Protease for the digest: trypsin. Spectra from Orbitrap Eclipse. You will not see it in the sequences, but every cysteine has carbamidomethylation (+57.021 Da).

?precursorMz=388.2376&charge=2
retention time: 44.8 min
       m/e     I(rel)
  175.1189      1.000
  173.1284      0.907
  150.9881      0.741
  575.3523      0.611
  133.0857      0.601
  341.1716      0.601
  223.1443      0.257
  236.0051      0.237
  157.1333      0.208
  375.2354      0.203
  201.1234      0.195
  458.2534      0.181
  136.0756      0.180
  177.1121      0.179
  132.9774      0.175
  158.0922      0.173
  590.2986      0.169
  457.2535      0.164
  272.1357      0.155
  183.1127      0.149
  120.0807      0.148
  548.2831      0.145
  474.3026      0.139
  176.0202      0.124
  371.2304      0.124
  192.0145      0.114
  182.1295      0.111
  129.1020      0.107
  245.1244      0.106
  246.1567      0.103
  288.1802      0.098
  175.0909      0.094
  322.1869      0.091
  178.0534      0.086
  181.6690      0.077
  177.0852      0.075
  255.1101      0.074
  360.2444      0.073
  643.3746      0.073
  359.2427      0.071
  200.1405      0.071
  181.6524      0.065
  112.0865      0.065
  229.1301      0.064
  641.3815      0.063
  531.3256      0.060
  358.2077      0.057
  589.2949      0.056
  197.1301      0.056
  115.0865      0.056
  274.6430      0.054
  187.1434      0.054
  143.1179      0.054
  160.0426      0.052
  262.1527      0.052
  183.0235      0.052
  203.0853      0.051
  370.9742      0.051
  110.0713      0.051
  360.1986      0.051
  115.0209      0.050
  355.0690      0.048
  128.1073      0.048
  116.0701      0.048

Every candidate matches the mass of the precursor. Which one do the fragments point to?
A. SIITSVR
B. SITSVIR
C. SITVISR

C, peptide SITVISR. Matched ions (b and y): 4 for A, 5 for B and 7 for C.

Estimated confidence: good, 95%
Peak labels:
175.1189	y(1) +R
262.1527	y(2) +S
375.2354	y(3) +I
474.3026	y(4) +V
575.3523	y(5) +T
288.1802	y(5) 2+
201.1234	b(2) +SI
158.0922	y(1)-NH3
245.1244	y(2)-NH3
358.2077	y(3)-NH3
183.1127	b(2)-H2O
173.1284	a(2)
112.0865	Imm-R-NH3